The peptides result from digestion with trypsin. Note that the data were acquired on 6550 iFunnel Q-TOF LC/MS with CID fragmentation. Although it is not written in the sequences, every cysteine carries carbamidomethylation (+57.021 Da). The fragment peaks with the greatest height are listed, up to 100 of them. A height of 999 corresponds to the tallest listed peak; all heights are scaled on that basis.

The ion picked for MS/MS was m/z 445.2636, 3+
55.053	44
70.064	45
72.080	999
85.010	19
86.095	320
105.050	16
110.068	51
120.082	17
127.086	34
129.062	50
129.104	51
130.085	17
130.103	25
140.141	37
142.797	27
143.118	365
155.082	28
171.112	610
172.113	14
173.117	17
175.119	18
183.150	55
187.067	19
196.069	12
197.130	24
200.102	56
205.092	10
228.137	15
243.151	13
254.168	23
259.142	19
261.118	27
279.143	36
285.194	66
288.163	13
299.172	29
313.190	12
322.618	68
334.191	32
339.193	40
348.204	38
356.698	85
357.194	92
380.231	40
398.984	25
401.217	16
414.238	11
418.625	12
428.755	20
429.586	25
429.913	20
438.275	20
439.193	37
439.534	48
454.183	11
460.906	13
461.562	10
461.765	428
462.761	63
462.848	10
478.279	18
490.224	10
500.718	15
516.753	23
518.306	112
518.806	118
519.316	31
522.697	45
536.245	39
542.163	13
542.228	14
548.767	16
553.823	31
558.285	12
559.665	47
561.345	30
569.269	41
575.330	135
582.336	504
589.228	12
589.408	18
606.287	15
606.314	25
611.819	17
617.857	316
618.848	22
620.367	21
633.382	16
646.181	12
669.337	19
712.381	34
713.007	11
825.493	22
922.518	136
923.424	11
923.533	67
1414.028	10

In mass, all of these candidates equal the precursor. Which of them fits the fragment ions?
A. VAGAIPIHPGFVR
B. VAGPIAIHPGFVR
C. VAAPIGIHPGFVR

Selected: A, VAGAIPIHPGFVR. Matched b and y ions stand at 16 for A, 13 for B and 10 for C.

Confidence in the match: 99%
Peak annotations: 175.119 = y1, 478.279 = y4, 575.330 = y5, 712.381 = y6, 356.698 = y6(2+), 922.518 = y8, 461.765 = y8(2+), 518.306 = y9(2+), 553.823 = y10(2+), 582.336 = y11(2+), 617.857 = y12(2+), 171.112 = b2, 228.137 = b3, 299.172 = b4, 380.231 = b8(2+), 428.755 = b9(2+), 143.118 = a2, 127.086 = PG-28 internal, 155.082 = PG internal, 200.102 = AGA internal, 348.204 = PIH internal, 401.217 = PGFV internal, 70.064 = Imm-P, 72.080 = Imm-V, 86.095 = Imm-L/I, 120.082 = Imm-F, 172.113 = b2 iso1, 518.806 = y9(2+) iso1